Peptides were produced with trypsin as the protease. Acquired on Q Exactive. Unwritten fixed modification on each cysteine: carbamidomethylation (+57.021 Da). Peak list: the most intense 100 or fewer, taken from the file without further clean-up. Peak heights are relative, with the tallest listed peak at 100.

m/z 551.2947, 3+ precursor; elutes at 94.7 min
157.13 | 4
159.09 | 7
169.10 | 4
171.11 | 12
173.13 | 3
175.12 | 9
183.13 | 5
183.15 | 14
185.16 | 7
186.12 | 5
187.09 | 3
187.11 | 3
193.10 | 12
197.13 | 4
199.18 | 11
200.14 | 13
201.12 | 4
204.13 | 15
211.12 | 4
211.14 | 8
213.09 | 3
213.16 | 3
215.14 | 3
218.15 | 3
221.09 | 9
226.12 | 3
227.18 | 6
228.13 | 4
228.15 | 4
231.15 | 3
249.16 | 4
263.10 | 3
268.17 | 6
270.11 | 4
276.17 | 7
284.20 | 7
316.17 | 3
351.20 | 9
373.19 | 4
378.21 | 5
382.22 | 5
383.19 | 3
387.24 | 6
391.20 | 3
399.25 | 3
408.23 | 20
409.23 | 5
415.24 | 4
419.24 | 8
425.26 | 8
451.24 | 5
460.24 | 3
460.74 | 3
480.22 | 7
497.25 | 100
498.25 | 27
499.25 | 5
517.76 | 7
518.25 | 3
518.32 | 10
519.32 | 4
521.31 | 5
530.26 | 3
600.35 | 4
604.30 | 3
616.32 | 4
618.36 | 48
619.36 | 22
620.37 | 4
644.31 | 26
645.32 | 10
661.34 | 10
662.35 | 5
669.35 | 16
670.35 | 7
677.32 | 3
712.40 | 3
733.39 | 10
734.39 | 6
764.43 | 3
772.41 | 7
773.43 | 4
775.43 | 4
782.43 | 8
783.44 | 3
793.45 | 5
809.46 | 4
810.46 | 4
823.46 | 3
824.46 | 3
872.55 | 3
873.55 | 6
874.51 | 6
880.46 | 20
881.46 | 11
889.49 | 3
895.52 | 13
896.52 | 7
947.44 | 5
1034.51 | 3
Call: RAPGDFKFDPLGFGK (very strong, 99%)
Intensity explained: 61%; Residues whose order the peaks leave open: R1-A2, P3-G4, G14-K15
Annotated peaks:
  169.10 internal-AP
  171.11 internal-LG
  183.15 internal-PL-CO
  186.12 y2-H2O
  187.11 y2-NH3
  204.13 y2
  211.12 b2-NH3
  211.14 internal-PL
  213.09 internal-DP
  226.12 internal-APG
  228.15 b2
  263.10 internal-DF
  268.17 internal-PLG
  270.11 internal-PGD
  276.17 internal-FK
  351.20 y3
  382.22 b4
  383.19 internal-DPLG
  391.20 y4-NH3
  408.23 y4
  409.23 y4 M+1
  415.24 internal-PLGF
  451.24 b8-H2O^2+
  460.24 b8^2+
  460.74 b8^2+ M+1
  480.22 b5-NH3
  497.25 b5
  498.25 b5 M+1
  499.25 b5 M+2
  517.76 b9^2+
  521.31 y5
  616.32 a6
  618.36 y6
  619.36 y6 M+1
  620.37 y6 M+2
  644.31 b6
  645.32 b6 M+1
  733.39 y7
  734.39 y7 M+1
  772.41 b7
  880.46 y8
  881.46 y8 M+1
  1034.51 b9